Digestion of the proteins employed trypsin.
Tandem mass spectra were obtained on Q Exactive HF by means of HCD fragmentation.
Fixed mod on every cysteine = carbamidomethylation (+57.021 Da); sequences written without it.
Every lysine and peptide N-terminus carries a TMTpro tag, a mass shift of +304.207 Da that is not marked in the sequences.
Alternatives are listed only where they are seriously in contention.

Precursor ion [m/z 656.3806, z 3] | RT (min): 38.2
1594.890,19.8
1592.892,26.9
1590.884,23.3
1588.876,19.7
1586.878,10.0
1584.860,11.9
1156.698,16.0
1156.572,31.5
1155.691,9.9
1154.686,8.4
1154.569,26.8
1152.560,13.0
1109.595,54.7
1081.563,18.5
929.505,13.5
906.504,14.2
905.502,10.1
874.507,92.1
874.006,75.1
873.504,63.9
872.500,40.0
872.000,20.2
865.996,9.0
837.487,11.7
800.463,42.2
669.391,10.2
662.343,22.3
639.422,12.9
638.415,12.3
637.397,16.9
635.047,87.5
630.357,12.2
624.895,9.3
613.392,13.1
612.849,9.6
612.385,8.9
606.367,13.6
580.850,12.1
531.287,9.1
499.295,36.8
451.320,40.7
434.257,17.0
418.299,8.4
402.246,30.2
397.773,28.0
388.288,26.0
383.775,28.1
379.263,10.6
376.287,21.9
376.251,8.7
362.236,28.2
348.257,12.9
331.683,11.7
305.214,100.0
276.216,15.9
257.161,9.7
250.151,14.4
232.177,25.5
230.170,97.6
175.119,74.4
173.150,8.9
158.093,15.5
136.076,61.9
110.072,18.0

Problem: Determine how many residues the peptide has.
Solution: Residues: 12.

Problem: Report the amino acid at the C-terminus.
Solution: Residue: arginine (R).

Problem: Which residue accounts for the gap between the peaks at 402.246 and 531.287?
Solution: Taking the difference yields 129.041, in agreement with glutamate (E), residue mass 129.043.

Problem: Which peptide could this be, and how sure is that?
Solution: GKPM[Oxidation]EGIVEQVR
Certainty: 0.99
Runners-up: none

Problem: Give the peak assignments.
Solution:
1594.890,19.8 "?"
1592.892,26.9 "?"
1590.884,23.3 "?"
1588.876,19.7 "y11-NH3"
1586.878,10.0 "?"
1584.860,11.9 "?"
1156.698,16.0 "?"
1156.572,31.5 "y10-NH3"
1155.691,9.9 "?"
1154.686,8.4 "?"
1154.569,26.8 "?"
1152.560,13.0 "?"
1109.595,54.7 "y10-CH4SO"
1081.563,18.5 "?"
929.505,13.5 "y8"
906.504,14.2 "?"
905.502,10.1 "?"
874.507,92.1 "?"
874.006,75.1 "?"
873.504,63.9 "?"
872.500,40.0 "?"
872.000,20.2 "?"
865.996,9.0 "?"
837.487,11.7 "?"
800.463,42.2 "y7"
669.391,10.2 "b7(2+)"
662.343,22.3 "?"
639.422,12.9 "?"
638.415,12.3 "?"
637.397,16.9 "?"
635.047,87.5 "prec-CH4SO(3+)"
630.357,12.2 "y5"
624.895,9.3 "?"
613.392,13.1 "?"
612.849,9.6 "b6(2+)"
612.385,8.9 "?"
606.367,13.6 "?"
580.850,12.1 "?"
531.287,9.1 "y4"
499.295,36.8 "?"
451.320,40.7 "?"
434.257,17.0 "?"
418.299,8.4 "?"
402.246,30.2 "y3"
397.773,28.0 "b2(2+)"
388.288,26.0 "?"
383.775,28.1 "?"
379.263,10.6 "?"
376.287,21.9 "?"
376.251,8.7 "?"
362.236,28.2 "b1"
348.257,12.9 "?"
331.683,11.7 "?"
305.214,100.0 "tag ion"
276.216,15.9 "?"
257.161,9.7 "y2-NH3"
250.151,14.4 "?"
232.177,25.5 "?"
230.170,97.6 "?"
175.119,74.4 "y1"
173.150,8.9 "?"
158.093,15.5 "y1-NH3"
136.076,61.9 "?"
110.072,18.0 "?"

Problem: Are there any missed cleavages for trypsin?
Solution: Missed cleavages: none.

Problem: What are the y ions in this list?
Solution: y1, y3, y4, y5, y7 and y8.

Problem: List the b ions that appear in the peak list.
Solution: b1, b2, b6 and b7.

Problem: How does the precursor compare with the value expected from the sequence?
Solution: From the calculated m/z, 656.3795, an error of +1.7 ppm follows.